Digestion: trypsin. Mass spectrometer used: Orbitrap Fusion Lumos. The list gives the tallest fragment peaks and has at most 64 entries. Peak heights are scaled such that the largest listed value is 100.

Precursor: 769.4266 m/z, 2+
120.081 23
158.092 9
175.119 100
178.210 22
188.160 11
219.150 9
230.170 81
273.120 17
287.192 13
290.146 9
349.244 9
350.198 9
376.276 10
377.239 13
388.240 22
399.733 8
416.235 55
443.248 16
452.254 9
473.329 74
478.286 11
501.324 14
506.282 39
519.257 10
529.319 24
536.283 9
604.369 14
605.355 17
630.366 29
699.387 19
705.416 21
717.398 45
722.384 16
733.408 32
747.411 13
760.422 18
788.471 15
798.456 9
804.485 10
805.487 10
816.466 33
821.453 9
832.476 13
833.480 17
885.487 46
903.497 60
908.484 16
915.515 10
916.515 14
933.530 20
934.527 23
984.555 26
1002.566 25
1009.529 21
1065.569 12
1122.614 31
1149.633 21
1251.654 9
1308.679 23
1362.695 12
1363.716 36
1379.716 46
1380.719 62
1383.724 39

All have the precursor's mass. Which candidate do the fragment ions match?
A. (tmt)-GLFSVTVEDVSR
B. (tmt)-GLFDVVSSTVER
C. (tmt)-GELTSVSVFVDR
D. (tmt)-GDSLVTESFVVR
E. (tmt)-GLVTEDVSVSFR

Final answer: C, (tmt)-GELTSVSVFVDR. b and y ions that find a matching peak: 4 for A, 4 for B, 18 for C, 4 for D and 4 for E.

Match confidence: confident
Explained peaks: 120.08 (imm(F)); 158.09 (y1-NH3); 175.12 (y1); 230.17 (intact tag); 273.12 (y2-NH3); 287.19 (b1); 290.15 (y2); 388.24 (a2); 416.24 (b2); 501.32 (a3); 519.26 (y4-NH3); 529.32 (b3); 536.28 (y4); 630.37 (b4); 699.39 (b5-H2O); 717.40 (b5); 722.38 (y6); 760.42 (precursor-H2O++); 788.47 (a6); 798.46 (b6-H2O); 816.47 (b6); 821.45 (y7); 885.49 (b7-H2O); 903.50 (b7); 908.48 (y8); 984.56 (b8-H2O); 1002.57 (b8); 1009.53 (y9); 1122.61 (y10); 1149.63 (b9); 1251.65 (y11)